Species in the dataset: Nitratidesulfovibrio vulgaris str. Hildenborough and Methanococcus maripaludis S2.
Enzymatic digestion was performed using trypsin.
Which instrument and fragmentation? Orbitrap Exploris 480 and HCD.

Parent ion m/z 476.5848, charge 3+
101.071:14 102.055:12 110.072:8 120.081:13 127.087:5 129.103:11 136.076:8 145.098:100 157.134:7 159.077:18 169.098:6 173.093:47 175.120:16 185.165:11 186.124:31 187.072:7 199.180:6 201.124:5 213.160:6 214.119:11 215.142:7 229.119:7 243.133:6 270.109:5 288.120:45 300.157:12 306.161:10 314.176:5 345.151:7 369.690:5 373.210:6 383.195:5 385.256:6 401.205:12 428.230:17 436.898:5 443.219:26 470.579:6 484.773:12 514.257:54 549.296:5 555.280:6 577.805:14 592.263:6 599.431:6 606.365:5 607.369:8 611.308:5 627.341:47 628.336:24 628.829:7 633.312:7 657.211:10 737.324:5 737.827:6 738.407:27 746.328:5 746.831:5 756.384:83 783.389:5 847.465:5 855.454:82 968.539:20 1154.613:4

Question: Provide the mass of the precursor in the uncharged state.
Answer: It is 1426.733 Da, since (m/z − 1.00728) × 3 gives that value.

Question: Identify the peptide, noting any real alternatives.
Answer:
- TATGEIVEIAHMR (99%)

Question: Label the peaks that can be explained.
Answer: a2 = 145.098 | y6 = 756.384 | y7 = 855.454 | y4 = 514.257 | b2 = 173.093 | y5 = 627.341 | int(TGE) = 288.120 | y3 = 443.219 | y8 = 968.539 | int(TG) = 159.077 | y7++ = 428.230 | y1 = 175.120 | y10++ = 577.805 | int(TGEI) = 401.205 | int(GEI) = 300.157 | y8++ = 484.773 | E immonium = 102.055 | int(IV-CO) = 185.165 | y2 = 306.161 | H immonium = 110.072 | int(EI-CO) = 215.142 | int(GE) = 187.072 | int(VE) = 229.119 | b6-H2O = 555.280 | int(IV) = 213.160 | prec-H2O+++ = 470.579 | int(EI) = 243.133 | y5++ = 314.176 | int(TGE-H2O) = 270.109 | b8-H2O = 783.389 | int(VE-CO) = 201.124 | y6-H2O++ = 369.690 | y9++ = 549.296 | y10 = 1154.613

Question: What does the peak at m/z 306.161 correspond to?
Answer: m/z 306.161 corresponds to y2, i.e. the last 2 residues (MR), charge 1+.

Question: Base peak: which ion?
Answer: That's a2 at m/z 145.098, in other words the first 2 residues (TA), charge 1+, minus CO.

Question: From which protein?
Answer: Octaprenyl-diphosphate synthase (ispB, Q726C0, Nitratidesulfovibrio vulgaris), residues 140 to 152.